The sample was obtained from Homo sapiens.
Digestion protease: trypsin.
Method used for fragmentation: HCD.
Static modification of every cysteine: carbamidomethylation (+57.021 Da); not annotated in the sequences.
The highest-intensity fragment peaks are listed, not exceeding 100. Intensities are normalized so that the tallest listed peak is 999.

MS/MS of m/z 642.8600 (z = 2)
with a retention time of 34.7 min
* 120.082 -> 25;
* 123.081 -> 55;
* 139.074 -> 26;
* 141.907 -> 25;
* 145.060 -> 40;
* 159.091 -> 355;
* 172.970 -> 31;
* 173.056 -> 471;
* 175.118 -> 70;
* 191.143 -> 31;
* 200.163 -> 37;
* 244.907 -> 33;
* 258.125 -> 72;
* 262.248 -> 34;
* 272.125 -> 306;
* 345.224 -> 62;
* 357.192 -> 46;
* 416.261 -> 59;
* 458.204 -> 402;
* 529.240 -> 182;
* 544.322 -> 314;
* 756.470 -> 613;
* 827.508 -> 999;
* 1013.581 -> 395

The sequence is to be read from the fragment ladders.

The precursor m/z of 642.8600 at charge 2+ translates to a neutral mass of 1283.705 Da.

y series read C-terminus first; origin at water plus a proton (19.018):
y1 175.118: +156.100 = R
y3 345.224: +170.106 = a gap, perhaps A + V, or G + L/I
y4 416.261: +71.037 = A
y5 544.322: +128.061 = Q
y7 756.470: +212.148 = a gap, perhaps L/I + V
y8 827.508: +71.038 = A
y9 1013.581: +186.073 = W
Beyond the last y ion, up to the whole peptide (MH+): 271.13 = a gap, perhaps D + R

b series from the N-terminal end, starting value H+ (1.007):
b? 173.056: +172.049 = a gap, perhaps D + G
b? 272.125: +99.069 = V
b? 458.204: +186.079 = W
b? 529.240: +71.036 = A

The steps fix <gap 172.049>VWA<gap 212.148>QA<gap 170.106>R, where a mass stands for residues that they leave open.

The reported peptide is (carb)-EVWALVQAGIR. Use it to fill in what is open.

172.049 Da is (carb)-E, whose residues add up to 172.048.
212.148 Da is LV, whose residues add up to 212.152.
170.106 Da is GI, whose residues add up to 170.106.
Peptide mass: 1283.699 Da (calculated).

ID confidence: 99%
Peak assignments:
145.060	a1
159.091	Imm-W
173.056	b1
175.118	y1
258.125	internal-WA
272.125	b2
345.224	y3
357.192	internal-VWA
416.261	y4
458.204	b3
529.240	b4
544.322	y5
756.470	y7
827.508	y8
1013.581	y9